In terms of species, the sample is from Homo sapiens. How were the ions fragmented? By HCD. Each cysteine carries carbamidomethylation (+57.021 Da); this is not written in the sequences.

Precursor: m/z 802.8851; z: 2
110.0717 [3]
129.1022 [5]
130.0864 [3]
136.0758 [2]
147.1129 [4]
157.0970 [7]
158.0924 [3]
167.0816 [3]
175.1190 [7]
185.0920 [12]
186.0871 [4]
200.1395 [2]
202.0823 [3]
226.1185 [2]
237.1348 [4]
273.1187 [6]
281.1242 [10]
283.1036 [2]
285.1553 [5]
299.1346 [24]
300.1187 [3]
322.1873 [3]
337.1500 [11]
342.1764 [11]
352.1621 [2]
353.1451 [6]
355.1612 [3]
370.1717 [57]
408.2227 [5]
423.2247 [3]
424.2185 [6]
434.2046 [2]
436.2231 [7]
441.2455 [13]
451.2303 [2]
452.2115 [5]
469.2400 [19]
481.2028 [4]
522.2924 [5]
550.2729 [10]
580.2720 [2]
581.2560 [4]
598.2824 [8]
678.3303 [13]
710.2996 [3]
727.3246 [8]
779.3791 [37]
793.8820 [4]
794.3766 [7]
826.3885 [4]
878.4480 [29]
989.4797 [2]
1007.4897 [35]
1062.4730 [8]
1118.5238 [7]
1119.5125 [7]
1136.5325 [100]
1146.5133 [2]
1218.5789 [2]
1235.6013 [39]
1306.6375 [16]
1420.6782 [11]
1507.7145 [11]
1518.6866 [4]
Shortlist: {"PSNAVEEVTQNNFR": "confident"}
Modifications: none | Calculated mass: 1603.7590 Da | Precursor error: -2.1 ppm | Explained intensity: 86% | From protein: Inter-alpha-trypsin inhibitor heavy chain H4 (ITIH4, Q14624) | Location: 470-483 | Stretches of unproven order: none
Labelled peaks: 157.10: a_2, 158.09: y_1-NH3, 167.08: b_2-H2O, 175.12: y_1, 185.09: b_2, 186.09: internal NA, 202.08: internal SN, 273.12: internal SNA, 281.12: b_3-H2O, 285.16: internal NAV, 299.13: b_3, 322.19: y_2, 342.18: a_4, 352.16: b_4-H2O, 353.15: b_4-NH3, 370.17: b_4, 441.25: a_5, 451.23: b_5-H2O, 452.21: b_5-NH3, 469.24: b_5, 550.27: y_4, 580.27: b_6-H2O, 581.26: b_6-NH3, 598.28: b_6, 678.33: y_5, 710.30: b_7-NH3, 727.32: b_7, 779.38: y_6, 793.88: parent-H2O^2, 794.38: parent-NH3^2, 826.39: b_8, 878.45: y_7, 989.48: y_8-H2O, 1007.49: y_8, 1118.52: y_9-H2O, 1119.51: y_9-NH3, 1136.53: y_9, 1218.58: y_10-NH3, 1235.60: y_10, 1306.64: y_11, 1420.68: y_12, 1507.71: y_13